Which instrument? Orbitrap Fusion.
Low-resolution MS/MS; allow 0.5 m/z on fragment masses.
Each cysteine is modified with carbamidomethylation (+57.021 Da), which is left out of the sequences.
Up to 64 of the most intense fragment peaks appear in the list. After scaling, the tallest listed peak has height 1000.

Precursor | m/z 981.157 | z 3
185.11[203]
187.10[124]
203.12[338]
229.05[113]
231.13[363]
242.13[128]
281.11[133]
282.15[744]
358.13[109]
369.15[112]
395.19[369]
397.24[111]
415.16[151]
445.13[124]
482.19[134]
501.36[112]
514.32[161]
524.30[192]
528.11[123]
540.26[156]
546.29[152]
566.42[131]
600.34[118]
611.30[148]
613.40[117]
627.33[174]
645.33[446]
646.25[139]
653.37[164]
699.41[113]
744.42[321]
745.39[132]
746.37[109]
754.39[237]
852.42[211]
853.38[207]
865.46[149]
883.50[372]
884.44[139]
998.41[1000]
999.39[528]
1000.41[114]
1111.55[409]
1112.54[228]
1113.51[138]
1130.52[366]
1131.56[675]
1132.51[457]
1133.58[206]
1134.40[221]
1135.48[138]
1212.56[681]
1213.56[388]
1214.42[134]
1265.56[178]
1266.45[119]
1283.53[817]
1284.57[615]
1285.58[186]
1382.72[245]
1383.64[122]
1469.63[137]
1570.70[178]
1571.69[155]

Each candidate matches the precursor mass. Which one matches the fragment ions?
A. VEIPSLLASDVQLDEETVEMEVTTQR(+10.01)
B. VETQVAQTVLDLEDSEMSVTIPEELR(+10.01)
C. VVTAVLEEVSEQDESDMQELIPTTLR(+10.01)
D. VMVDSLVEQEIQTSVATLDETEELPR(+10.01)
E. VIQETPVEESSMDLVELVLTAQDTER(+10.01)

The answer is VMVDSLVEQEIQTSVATLDETEELPR(+10.01), option D.

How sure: 99%
Interpreted peaks:
185.11 → y1
282.15 → y2
395.19 → y3
524.30 → y4
653.37 → y5
754.39 → y6
883.50 → y7
998.41 → y8
1111.55 → y9
1212.56 → y10
1283.53 → y11
1382.72 → y12
1469.63 → y13
1570.70 → y14
231.13 → b2
445.13 → b4
645.33 → b6
744.42 → b7
501.36 → b9++
1130.52 → b10
627.33 → b6-H2O
203.12 → a2
865.46 → b16++ or y7-H2O
646.25 → b6 isotope
745.39 → b7 isotope
884.44 → y7 isotope
999.39 → y8 isotope
1213.56 → y10 isotope
1284.57 → y11 isotope
1383.64 → y12 isotope
1571.69 → y14 isotope